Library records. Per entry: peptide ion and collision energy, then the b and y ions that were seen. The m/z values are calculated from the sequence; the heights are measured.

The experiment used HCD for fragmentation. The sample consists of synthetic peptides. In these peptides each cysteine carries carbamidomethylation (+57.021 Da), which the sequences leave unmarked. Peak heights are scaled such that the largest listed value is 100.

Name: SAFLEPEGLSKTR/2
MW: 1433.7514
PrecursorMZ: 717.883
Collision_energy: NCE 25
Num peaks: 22
159.076 2 b2
175.119 1 y1
276.167 2 y2
306.145 28 b3
404.262 1 y3
419.229 16 b4
444.251 10 y8(2+)
491.294 3 y4
508.772 5 y9(2+)
548.271 19 b5
565.314 11 y10(2+)
604.378 1 y5
638.848 23 y11(2+)
661.399 5 y6
674.367 2 y12(2+)
774.367 1 b7
790.442 2 y7
887.495 100 y8
944.472 1 b9
1016.537 24 y9
1129.621 8 y10
1276.690 1 y11

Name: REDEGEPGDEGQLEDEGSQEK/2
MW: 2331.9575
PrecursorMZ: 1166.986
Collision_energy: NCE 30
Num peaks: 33
147.113 10 y1
276.155 11 y2
286.151 8 b2
401.178 38 b3
404.214 7 y3
491.246 13 y4
530.221 19 b4
548.267 32 y5
587.242 7 b5
677.310 44 y6
716.285 100 b6
792.337 24 y7
813.337 4 b7
870.359 7 b8
921.380 16 y8
985.386 53 b9
1034.464 12 y9
1093.933 5 b20(2+)
1114.428 17 b10
1162.522 3 y10
1171.450 7 b11
1219.544 13 y11
1299.508 18 b12
1348.586 22 y12
1412.592 12 b13
1463.613 2 y13
1541.635 14 b14
1617.688 23 y15
1656.662 16 b15
1785.705 7 b16
1842.726 4 b17
1929.758 2 b18
1932.794 3 y18

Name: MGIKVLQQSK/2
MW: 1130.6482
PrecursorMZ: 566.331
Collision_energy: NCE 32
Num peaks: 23
147.113 57 y1
189.069 30 b2
234.145 37 y2
302.153 20 b3
362.203 21 y3
385.733 5 b7(2+)
415.758 49 y7(2+)
430.248 13 b4
449.763 5 b8(2+)
472.300 21 y8(2+)
490.262 23 y4
493.279 3 b9(2+)
500.811 51 y9(2+)
529.317 33 b5
603.346 76 y5
642.401 20 b6
702.414 100 y6
770.459 17 b7
830.509 71 y7
898.518 11 b8
943.594 7 y8
985.550 8 b9
1000.615 20 y9

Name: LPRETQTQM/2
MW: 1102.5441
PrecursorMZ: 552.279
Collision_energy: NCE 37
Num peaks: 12
150.058 51 y1
211.144 51 b2
278.117 12 y2
363.201 8 b6(2+)
367.245 12 b3
413.725 9 b7(2+)
496.288 10 b4
597.336 41 b5
725.394 100 b6
826.442 47 b7
954.500 22 b8
990.467 18 y8

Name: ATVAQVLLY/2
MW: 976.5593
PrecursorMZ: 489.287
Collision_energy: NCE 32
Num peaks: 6
173.092 7 b2
182.081 100 y1
272.160 8 b3
295.165 32 y2
471.256 17 b5
570.325 27 b6

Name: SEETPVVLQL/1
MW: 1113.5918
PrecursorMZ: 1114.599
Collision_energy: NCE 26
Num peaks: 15
217.082 4 b2
260.160 10 y2
346.124 5 b3
373.245 7 y3
447.172 25 b4
472.313 11 y4
544.225 9 b5
571.381 1 y5
643.293 45 b6
668.434 86 y6
742.362 100 b7
769.482 10 y7
855.446 73 b8
898.524 2 y8
983.504 40 b9

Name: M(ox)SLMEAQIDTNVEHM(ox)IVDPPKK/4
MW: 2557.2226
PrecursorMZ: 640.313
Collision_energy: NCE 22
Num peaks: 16
235.160 14 y4(2+)
469.313 52 y4
479.199 12 b4
584.340 5 y5
584.638 17 y15(3+)
608.242 16 b5
627.324 7 y16(3+)
679.279 16 b6
711.874 17 y12(2+)
762.398 28 y13(2+)
807.338 48 b7
819.911 100 y14(2+)
876.453 63 y15(2+)
920.422 6 b8
940.483 8 y16(2+)
1045.466 6 b18(2+)

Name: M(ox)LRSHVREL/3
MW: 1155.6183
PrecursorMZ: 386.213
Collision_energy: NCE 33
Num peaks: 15
132.102 7 y1
252.634 3 b4(2+)
261.145 23 y2
327.190 100 y5(2+)
370.697 5 b6(2+)
370.706 5 y6(2+)
417.246 62 y3
448.748 48 b7(2+)
448.757 48 y7(2+)
504.260 8 b4
505.299 56 y8(2+)
516.314 96 y4
641.319 9 b5
653.373 16 y5
740.405 20 y6

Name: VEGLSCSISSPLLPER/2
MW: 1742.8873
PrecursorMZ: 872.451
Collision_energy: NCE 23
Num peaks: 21
175.119 9 y1
229.118 6 b2
286.140 12 b3
399.224 10 b4
401.214 100 y3
486.256 5 b5
514.298 10 y4
646.286 6 b6
673.343 6 y12(2+)
724.435 28 y6
758.395 10 y14(2+)
811.467 15 y7
846.403 12 b8
898.499 44 y8
1011.583 12 y9
1020.467 8 b10
1098.615 13 y10
1230.604 7 b12
1258.646 11 y11
1343.688 19 b13
1345.678 22 y12